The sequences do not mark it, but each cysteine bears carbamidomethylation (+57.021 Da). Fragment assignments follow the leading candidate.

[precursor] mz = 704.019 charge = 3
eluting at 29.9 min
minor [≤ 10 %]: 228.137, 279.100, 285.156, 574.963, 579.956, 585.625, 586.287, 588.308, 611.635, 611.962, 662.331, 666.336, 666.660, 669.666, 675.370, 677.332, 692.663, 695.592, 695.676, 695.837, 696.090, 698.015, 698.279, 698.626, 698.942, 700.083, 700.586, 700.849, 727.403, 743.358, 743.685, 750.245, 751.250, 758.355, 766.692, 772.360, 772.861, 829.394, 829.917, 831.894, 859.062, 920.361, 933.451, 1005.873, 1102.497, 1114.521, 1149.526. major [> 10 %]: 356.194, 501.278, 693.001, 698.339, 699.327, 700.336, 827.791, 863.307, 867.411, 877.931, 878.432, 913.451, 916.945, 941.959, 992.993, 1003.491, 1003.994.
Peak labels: 772.861 y13++; 829.394 y14++ +I; 877.931 y15++ +P; 913.451 y16++ +A; 941.959 y17++ +G; 228.137 b2 +NL; 285.156 b3 +G; 356.194 b4 +A; 933.451 y17-NH3++; 698.015 p-H2O+++; 698.339 p-NH3+++; 878.432 y15++ isotope
ID: NLGAPINSNKDDFTYVVDK
Certainty: 90%
Mods: none; Explained intensity: 46%; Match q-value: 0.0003

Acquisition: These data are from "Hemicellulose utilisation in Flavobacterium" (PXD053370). Material from Flavobacterium sp. F52 was analysed. Sample conditions: strain: DSM2064 (UW101); material: whole cells; medium: minimal A medium with xyloglucan. The protease used was trypsin. The peptides were measured on Orbitrap Fusion.